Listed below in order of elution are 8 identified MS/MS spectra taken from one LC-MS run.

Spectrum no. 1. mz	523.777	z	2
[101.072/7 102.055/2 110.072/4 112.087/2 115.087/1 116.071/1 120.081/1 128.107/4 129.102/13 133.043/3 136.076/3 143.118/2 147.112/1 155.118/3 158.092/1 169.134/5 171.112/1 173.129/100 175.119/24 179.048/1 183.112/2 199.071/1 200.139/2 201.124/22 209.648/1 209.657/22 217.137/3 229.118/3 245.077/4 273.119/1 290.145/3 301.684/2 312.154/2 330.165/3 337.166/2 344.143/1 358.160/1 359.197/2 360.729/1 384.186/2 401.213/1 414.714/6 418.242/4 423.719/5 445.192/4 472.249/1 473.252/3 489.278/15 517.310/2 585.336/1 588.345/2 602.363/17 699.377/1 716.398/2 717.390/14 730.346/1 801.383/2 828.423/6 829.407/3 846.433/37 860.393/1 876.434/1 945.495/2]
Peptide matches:
* TVEDIAKDR: 0.99
Molecular formula: C43H75N13O17
Fragment matches:
  102.055 imm E
  112.087 imm R-NH3
  158.092 y1-NH3
  173.129 a2
  175.119 y1
  183.112 b2-H2O
  200.139 internal AK
  201.124 b2
  229.118 internal VE
  245.077 internal ED
  273.119 y2-NH3
  290.145 y2
  301.684 y5²⁺
  312.154 b3-H2O
  330.165 b3
  344.143 internal VED
  358.160 internal EDI
  359.197 y6²⁺
  401.213 y3-NH3
  414.714 y7-H2O²⁺
  418.242 y3
  423.719 y7²⁺
  445.192 b4
  472.249 y4-NH3
  473.252 y8²⁺
  489.278 y4
  585.336 y5-NH3
  602.363 y5
  699.377 y6-H2O
  717.390 y6
  828.423 y7-H2O
  829.407 y7-NH3
  846.433 y7
  945.495 y8

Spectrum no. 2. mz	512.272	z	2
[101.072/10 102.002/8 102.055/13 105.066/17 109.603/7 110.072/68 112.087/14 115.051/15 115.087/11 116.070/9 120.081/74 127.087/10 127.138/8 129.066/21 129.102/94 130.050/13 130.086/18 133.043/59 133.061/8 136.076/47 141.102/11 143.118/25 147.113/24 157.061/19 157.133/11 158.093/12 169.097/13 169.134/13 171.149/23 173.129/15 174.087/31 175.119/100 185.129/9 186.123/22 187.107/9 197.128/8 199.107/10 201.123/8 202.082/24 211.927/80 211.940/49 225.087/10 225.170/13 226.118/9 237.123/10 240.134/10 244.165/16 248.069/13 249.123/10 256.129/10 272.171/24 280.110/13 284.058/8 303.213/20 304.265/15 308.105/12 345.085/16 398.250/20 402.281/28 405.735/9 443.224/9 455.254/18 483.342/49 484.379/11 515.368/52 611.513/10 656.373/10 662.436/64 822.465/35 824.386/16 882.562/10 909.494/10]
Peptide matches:
* NSC[Carbamidomethyl]FLVKR: 0.99
Molecular formula: C44H74N14O12S
Fragment matches:
  112.087 imm R-NH3
  120.081 imm F
  133.043 imm C(cam)
  158.093 y1-NH3
  174.087 a2
  175.119 y1
  202.082 b2
  303.213 y2
  345.085 b3-NH3
  402.281 y3
  455.254 y7²⁺
  515.368 y4
  662.436 y5
  822.465 y6
  909.494 y7

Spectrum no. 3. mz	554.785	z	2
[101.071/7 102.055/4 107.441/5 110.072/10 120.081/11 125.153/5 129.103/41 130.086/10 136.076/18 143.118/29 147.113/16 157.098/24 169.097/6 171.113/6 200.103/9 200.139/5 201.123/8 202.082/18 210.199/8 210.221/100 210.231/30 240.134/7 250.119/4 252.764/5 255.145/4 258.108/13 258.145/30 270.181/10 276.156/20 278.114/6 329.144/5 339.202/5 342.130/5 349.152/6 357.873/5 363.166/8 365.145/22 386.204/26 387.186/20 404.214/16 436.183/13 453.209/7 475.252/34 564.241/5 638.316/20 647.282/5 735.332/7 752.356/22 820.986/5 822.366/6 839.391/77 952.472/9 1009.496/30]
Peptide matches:
* VGISNYAQEK: 0.99
Molecular formula: C48H77N13O17; Protein's organism: Macrostomum lignano
Fragment matches:
  101.071 imm Q
  102.055 imm E
  129.103 a2
  130.086 y1-NH3
  136.076 imm Y
  143.118 internal GI-CO
  147.113 y1
  157.098 b2
  171.113 internal GI
  200.103 internal AQ
  201.123 internal IS
  202.082 internal SN
  250.119 internal NY-CO
  258.108 internal QE
  258.145 y2-H2O
  270.181 b3
  276.156 y2
  278.114 internal NY
  329.144 internal AQE
  339.202 b4-H2O
  349.152 internal NYA
  363.166 internal YAQ
  365.145 internal SNY
  386.204 y3-H2O
  387.186 y3-NH3
  404.214 y3
  436.183 internal SNYA
  475.252 y4
  638.316 y5
  735.332 y6-NH3
  752.356 y6
  822.366 y7-NH3
  839.391 y7
  952.472 y8
  1009.496 y9

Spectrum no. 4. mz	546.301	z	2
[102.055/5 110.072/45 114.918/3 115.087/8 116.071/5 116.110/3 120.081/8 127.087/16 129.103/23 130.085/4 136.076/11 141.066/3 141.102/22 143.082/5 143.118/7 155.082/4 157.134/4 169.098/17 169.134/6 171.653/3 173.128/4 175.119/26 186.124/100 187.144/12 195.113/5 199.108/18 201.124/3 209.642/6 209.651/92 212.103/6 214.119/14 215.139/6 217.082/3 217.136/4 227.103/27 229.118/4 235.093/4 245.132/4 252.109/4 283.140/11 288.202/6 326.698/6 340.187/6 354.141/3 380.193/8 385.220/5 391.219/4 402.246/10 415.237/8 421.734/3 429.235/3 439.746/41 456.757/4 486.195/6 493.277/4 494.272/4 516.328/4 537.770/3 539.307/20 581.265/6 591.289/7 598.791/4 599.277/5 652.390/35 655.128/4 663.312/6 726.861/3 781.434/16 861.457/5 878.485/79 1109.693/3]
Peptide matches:
* NVPELHNIR: 0.99
Molecular formula: C47H78N16O14
Fragment matches:
  102.055 imm E
  110.072 imm H
  175.119 y1
  186.124 a2
  199.108 internal PE-CO
  214.119 b2
  227.103 internal PE
  252.109 internal HN
  288.202 y2
  326.698 y5²⁺
  340.187 internal PEL
  380.193 internal ELH
  385.220 y3-NH3
  391.219 y6²⁺
  402.246 y3
  439.746 y7²⁺
  539.307 y4
  591.289 internal PELHN
  652.390 y5
  781.434 y6
  861.457 y7-NH3
  878.485 y7

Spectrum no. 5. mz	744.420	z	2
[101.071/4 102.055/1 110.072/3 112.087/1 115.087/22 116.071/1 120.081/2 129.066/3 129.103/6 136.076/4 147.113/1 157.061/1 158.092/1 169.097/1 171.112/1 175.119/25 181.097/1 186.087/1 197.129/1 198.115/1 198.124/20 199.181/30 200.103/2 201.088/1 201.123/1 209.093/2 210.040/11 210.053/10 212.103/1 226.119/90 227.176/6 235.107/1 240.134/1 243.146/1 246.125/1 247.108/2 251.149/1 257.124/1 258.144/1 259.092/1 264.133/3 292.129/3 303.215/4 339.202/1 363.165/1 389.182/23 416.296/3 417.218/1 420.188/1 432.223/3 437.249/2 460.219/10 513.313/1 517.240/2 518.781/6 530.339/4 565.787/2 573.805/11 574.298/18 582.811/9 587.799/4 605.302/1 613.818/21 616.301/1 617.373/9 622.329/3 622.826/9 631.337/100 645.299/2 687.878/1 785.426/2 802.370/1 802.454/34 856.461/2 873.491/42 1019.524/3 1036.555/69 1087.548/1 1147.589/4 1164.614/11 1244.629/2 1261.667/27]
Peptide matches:
* LIPQYAGQSNLKR: 0.99
Molecular formula: C66H110N20O19
Fragment matches:
  101.071 imm Q
  112.087 imm R-NH3
  129.066 internal AG
  136.076 imm Y
  158.092 y1-NH3
  175.119 y1
  186.087 internal GQ
  198.124 internal PQ-CO
  199.181 a2
  226.119 internal PQ
  227.176 b2
  235.107 internal YA
  257.124 internal AGQ
  264.133 internal QY-CO
  292.129 internal QY
  303.215 y2
  339.202 internal IPQ
  363.165 internal QYA
  389.182 internal PQY
  416.296 y3
  420.188 internal QYAG
  437.249 y8²⁺
  460.219 internal PQYA
  513.313 y4-NH3
  517.240 internal PQYAG
  518.781 y9²⁺
  530.339 y4
  573.805 y10-H2O²⁺
  574.298 y10-NH3²⁺
  582.811 y10²⁺
  617.373 y5
  622.329 y11-H2O²⁺
  622.826 y11-NH3²⁺
  631.337 y11²⁺
  645.299 internal PQYAGQ
  687.878 y12²⁺
  785.426 y7-NH3
  802.454 y7
  856.461 y8-NH3
  873.491 y8
  1019.524 y9-NH3
  1036.555 y9
  1147.589 y10-NH3
  1164.614 y10
  1261.667 y11

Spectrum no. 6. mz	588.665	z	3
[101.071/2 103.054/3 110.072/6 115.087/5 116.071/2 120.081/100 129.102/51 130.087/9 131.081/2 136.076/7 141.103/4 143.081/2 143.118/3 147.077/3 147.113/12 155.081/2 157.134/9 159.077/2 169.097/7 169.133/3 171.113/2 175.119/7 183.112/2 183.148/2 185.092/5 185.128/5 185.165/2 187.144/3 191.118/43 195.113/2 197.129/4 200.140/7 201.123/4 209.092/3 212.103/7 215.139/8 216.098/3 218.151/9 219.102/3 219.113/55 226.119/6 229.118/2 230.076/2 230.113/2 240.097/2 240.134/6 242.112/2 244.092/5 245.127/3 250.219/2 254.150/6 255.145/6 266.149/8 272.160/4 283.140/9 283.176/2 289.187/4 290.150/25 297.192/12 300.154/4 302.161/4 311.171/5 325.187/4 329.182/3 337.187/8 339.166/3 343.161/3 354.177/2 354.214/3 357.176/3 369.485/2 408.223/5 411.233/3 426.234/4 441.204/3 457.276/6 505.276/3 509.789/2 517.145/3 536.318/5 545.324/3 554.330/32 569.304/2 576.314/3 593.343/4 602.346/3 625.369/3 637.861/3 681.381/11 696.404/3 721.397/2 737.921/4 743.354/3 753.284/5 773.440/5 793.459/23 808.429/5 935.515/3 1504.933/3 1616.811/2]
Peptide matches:
* FAALSAGGPAKPAAPPAAAK: 0.99
Molecular formula: C81H130N22O22
Fragment matches:
  115.087 internal AA-CO
  120.081 imm F
  129.102 y1-H2O
  130.087 y1-NH3
  131.081 internal SA-CO
  141.103 internal PA-CO
  143.081 internal AA
  147.113 y1
  155.081 internal GP
  157.134 internal AL-CO
  159.077 internal SA
  169.097 internal PA
  185.128 internal AL
  191.118 a2
  195.113 internal PP
  200.140 y2-H2O
  201.123 y2-NH3
  212.103 internal GGP
  216.098 internal SAG
  218.151 y2
  219.113 b2
  226.119 internal GPA
  240.134 internal PAA
  266.149 internal APP
  272.160 y3-NH3
  283.140 internal AGGP
  289.187 y3
  290.150 b3
  297.192 internal PAK
  311.171 internal PAAA
  329.182 internal LSAG
  337.187 internal PAAP
  354.214 internal GPAK
  408.223 internal PPAAA
  457.276 y5
  505.276 internal PAAPPA
  536.318 internal PAKPAA
  545.324 y12²⁺
  554.330 y6
  602.346 y14²⁺
  625.369 y7
  637.861 y15²⁺
  681.381 y16²⁺
  696.404 y8
  737.921 y17²⁺
  773.440 y18²⁺
  793.459 y9

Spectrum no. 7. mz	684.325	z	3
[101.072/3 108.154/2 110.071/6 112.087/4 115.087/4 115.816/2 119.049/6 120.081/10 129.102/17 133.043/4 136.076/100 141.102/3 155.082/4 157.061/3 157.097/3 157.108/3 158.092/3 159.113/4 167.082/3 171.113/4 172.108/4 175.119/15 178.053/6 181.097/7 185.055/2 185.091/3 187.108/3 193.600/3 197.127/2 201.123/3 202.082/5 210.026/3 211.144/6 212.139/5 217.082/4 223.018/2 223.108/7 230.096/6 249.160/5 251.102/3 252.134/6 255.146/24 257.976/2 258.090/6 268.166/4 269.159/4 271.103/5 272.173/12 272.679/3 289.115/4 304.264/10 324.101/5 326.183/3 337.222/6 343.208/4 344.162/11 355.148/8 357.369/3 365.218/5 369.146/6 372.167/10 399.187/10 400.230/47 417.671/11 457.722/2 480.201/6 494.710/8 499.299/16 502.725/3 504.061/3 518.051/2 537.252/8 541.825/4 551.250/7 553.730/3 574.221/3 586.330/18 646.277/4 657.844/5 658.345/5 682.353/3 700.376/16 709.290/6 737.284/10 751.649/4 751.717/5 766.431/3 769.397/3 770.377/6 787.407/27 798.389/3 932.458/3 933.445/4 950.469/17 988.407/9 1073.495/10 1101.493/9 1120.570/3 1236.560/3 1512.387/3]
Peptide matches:
* YC[Carbamidomethyl]RPC[Carbamidomethyl]PPGLYSNSVGAPR: 0.99
Molecular formula: C88H135N27O26S2
Fragment matches:
  112.087 imm R-NH3
  129.102 internal VG-CO
  133.043 imm C(cam)
  136.076 imm Y
  155.082 internal PG
  157.097 internal VG
  157.108 y1-H2O
  158.092 y1-NH3
  159.113 internal SV-CO
  171.113 internal GL
  172.108 y3²⁺
  175.119 y1
  187.108 internal SV
  202.082 internal SN
  223.108 internal YS-CO
  230.096 internal PC[Carbamidomethyl]-CO
  251.102 internal YS
  252.134 internal PPG
  255.146 y2-NH3
  258.090 internal PC[Carbamidomethyl]
  268.166 internal PGL
  271.103 internal SNS-H2O
  272.173 y2
  289.115 internal SNS
  324.101 b2
  326.183 y3-NH3
  343.208 y3
  365.218 internal PPGL
  369.146 b5²⁺
  400.230 y4
  417.671 b6²⁺
  480.201 b3
  494.710 b8²⁺
  499.299 y5
  551.250 b9²⁺
  574.221 internal C[Carbamidomethyl]RPC[Carbamidomethyl]
  586.330 y6
  657.844 y13²⁺
  658.345 y13²⁺ iso1
  700.376 y7
  709.290 a5
  737.284 b5
  769.397 y8-H2O
  770.377 y8-NH3
  787.407 y8
  932.458 y9-H2O
  933.445 y9-NH3
  950.469 y9
  988.407 b8
  1073.495 a9
  1101.493 b9
  1120.570 y11

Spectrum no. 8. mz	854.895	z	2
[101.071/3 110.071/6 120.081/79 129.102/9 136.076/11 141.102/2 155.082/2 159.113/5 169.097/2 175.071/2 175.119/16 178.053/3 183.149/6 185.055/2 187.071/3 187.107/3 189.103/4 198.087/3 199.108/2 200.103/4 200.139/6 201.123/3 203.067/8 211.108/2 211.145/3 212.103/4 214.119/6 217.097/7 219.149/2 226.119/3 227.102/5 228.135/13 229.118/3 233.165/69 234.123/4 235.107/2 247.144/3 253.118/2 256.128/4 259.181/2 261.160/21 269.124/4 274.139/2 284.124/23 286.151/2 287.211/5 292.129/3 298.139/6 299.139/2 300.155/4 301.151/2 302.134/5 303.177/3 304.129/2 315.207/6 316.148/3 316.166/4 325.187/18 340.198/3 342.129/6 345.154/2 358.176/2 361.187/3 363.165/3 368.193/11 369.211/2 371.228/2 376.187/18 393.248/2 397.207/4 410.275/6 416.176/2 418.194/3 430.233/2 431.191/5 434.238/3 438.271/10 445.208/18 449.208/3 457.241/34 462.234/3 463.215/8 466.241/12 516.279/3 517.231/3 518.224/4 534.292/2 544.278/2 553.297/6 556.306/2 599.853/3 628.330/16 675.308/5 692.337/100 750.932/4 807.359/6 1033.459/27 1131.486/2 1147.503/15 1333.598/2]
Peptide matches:
* FIDSVNPEDPEYQR: 0.99
Molecular formula: C75H109N19O27
Fragment matches:
  101.071 imm Q
  120.081 imm F
  136.076 imm Y
  159.113 internal SV-CO
  169.097 internal SV-H2O
  175.071 internal DS-CO
  175.119 y1
  185.055 internal DS-H2O
  187.107 internal SV
  199.108 internal PE-CO
  201.123 internal ID-CO
  203.067 internal DS
  212.103 internal NP
  214.119 internal VN
  227.102 internal PE
  229.118 internal ID
  233.165 a2
  261.160 b2
  284.124 internal DSV-H2O
  286.151 y2-NH3
  292.129 internal YQ
  298.139 internal IDS-H2O
  301.151 internal SVN
  302.134 internal DSV
  303.177 y2
  316.148 internal IDS
  342.129 internal PED
  358.176 b3-H2O
  376.187 b3
  416.176 internal DSVN
  445.208 b4-H2O
  463.215 b4
  466.241 y3
  517.231 y8²⁺
  518.224 internal PEYQ
  544.278 b5-H2O
  675.308 y5-NH3
  692.337 y5
  807.359 y6
  1033.459 y8
  1147.503 y9
  1333.598 y11

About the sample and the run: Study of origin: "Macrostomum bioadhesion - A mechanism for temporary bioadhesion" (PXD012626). The biological material was derived from Macrostomum lignano. Recorded for this sample: strain: DV1. Protease for the digest: trypsin. Instrument and fragmentation method: Q Exactive, HCD.